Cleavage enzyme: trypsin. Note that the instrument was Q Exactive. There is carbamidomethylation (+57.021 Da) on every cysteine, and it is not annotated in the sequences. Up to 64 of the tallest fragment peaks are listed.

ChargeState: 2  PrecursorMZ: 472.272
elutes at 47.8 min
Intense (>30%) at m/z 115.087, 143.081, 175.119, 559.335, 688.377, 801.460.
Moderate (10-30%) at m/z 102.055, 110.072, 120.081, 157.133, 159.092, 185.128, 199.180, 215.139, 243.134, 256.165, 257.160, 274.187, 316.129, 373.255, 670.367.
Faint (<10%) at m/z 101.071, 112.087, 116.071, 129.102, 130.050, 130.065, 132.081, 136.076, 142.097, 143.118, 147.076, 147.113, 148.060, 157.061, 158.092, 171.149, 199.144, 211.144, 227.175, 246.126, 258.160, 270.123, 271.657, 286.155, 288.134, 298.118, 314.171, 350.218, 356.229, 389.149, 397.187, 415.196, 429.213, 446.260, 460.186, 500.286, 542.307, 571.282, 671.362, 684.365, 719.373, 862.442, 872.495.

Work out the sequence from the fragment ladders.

At charge 2+, a precursor m/z of 472.272 gives a neutral mass of 942.529 Da.

y series, read from the C-terminus, starting from water plus a proton (19.018):
y1 175.119: +156.101 = R
y2 274.187: +99.068 = V
y3 373.255: +99.068 = V
y4 559.335: +186.080 = W
y5 688.377: +129.042 = E
y6 801.460: +113.083 = L/I
y7 872.495: +71.035 = A
Remaining mass between the last y ion and MH+: 71.04 = A

b ladder from the N-terminus, baseline proton = 1.007:
b2 143.081: +142.074 = perhaps A + A
b3 256.165: +113.084 = L/I
b5 571.282: +315.117 = maybe E + W; order not shown
MH+ - H2O - last b ion: 354.24 = a gap, not read here

AAIEWVVR matches; calculated mass 942.529 Da. Caveat: nothing in these steps tells L from I.

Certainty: very strong
Annotated peaks: y5 (688.377), y4 (559.335), y1 (175.119), a2 (115.087), y6 (801.460), b2 (143.081), internal IE-28 (215.139), internal AI-28 (157.133), y3 (373.255), Imm-W (159.092), internal IE (243.134), y2 (274.187), y2-17 (257.160), internal EW (316.129), internal AI (185.128), b3 (256.165), Imm-E (102.055), y1-17 (158.092), internal WV-28 (258.160), internal WV (286.155), y7 (872.495), y3-17 (356.229), b5 (571.282), internal EW-18 (298.118), internal EWV (415.196), internal VV (199.144), internal EWV-18 (397.187), internal IEW (429.213), internal VV-28 (171.149), y4-17 (542.307), internal EW-28 (288.134), Imm-R-17 (112.087), internal AIE (314.171), y4-17^2 (271.657)